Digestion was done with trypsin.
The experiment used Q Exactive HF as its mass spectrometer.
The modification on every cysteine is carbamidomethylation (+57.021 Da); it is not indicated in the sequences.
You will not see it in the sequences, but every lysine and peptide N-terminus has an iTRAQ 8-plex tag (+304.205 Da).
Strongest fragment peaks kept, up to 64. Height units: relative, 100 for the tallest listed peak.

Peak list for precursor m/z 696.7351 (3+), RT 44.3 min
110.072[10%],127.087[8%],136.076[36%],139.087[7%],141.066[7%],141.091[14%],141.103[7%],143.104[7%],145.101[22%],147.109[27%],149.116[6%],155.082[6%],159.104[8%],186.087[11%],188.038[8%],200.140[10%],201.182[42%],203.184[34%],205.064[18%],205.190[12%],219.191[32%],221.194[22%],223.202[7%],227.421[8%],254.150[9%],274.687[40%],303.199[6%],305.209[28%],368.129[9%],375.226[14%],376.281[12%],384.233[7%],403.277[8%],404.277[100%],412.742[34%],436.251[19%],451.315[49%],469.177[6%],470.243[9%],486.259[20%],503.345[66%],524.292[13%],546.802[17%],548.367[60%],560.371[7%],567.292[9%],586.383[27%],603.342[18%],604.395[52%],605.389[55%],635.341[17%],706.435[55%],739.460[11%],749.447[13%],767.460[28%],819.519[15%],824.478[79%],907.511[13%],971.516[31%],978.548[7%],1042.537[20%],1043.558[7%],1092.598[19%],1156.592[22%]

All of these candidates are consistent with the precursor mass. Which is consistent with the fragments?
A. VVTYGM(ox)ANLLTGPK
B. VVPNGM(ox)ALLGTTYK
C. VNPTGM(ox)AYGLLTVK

A; VVTYGM(ox)ANLLTGPK. The b and y ion matches total 15 for A, 3 for B and 2 for C.

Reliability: 0.99
Assignments: int GP-CO 127.087, immonium Y 136.076, int GP 155.082, int AN 186.087, int GM(ox) 205.064, y2 2+ 274.687, y3 2+ 303.199, cleaved tag 305.209, a1 376.281, b1 404.277, y1 451.315, b2 503.345, y2 548.367, b3-H2O 586.383, b3 604.395, y3 605.389, y4 706.435, a4 739.460, b4-H2O 749.447, b4 767.460, y5 819.519, b5 824.478, b6-CH4SO 907.511, b6 971.516, b7-CH4SO 978.548, b7 1042.537, b8-CH4SO 1092.598, b8 1156.592